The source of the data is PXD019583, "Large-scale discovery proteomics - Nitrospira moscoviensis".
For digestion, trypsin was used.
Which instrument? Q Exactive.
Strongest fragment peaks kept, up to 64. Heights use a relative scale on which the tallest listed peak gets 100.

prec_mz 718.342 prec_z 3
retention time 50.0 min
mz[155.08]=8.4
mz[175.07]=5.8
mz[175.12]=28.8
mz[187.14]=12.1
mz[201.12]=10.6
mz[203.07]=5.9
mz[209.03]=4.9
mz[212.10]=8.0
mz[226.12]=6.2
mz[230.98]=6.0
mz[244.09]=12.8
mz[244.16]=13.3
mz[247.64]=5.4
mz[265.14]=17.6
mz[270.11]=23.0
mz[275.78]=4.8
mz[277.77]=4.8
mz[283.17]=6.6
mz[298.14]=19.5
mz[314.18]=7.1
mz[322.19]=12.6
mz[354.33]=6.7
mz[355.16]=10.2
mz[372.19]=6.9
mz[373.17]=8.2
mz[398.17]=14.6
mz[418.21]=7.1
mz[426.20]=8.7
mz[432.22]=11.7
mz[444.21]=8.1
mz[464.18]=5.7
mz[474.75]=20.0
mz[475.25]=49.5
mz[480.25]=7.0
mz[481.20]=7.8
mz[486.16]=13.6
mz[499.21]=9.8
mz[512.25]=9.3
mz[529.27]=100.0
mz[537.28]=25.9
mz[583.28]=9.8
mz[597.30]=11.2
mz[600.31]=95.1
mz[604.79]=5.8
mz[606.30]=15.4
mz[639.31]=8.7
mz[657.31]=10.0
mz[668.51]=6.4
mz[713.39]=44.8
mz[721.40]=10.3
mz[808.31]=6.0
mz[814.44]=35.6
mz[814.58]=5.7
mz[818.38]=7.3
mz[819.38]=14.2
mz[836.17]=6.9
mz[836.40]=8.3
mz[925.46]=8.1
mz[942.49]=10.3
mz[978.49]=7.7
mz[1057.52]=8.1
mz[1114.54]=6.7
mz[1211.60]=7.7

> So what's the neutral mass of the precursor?
Multiplying (m/z − 1.00728) by 3 gives a neutral mass of 2152.004 Da.

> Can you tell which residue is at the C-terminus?
Arginine, R.

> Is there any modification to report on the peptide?
No, there is none to report.

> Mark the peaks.
y1 +R at 175.12; y4 +GAE at 432.22; y5 +P at 529.27; y5²⁺ at 265.14; y6 +A at 600.31; y7 +I at 713.39; y8 +T at 814.44; y9 +Q at 942.49; y10 +D at 1057.52; y11 +G at 1114.54; y12 +P at 1211.60; y12²⁺ at 606.30; b2 +DS at 203.07; b4 +LG at 373.17; b5 +A at 444.21; b7 +NV at 657.31; y5-NH3 at 512.25; y6-NH3 at 583.28; y9-NH3 at 925.46; y12-H2O²⁺ at 597.30; b3-H2O at 298.14; b4-H2O at 355.16; b5-H2O at 426.20; b7-H2O at 639.31; a2 at 175.07; internal PG at 155.08; internal SL at 201.12; internal NP at 212.10; internal APG at 226.12; internal DQ at 244.09; internal PGDQ at 398.17; internal PGDQT at 499.21

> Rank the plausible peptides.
{"DSLGANVGNNPGDQTIAPGAER": 0.99}

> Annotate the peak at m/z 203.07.
m/z 203.07 is b2: the first 2 residues (DS), charge 1+.

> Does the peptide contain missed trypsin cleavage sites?
There are none.

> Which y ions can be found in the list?
y1, y4, y5, y6, y7, y8, y9, y10, y11 and y12.

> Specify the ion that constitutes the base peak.
m/z 529.27 is identified as y5, representing the last 5 residues (PGAER), charge 1+.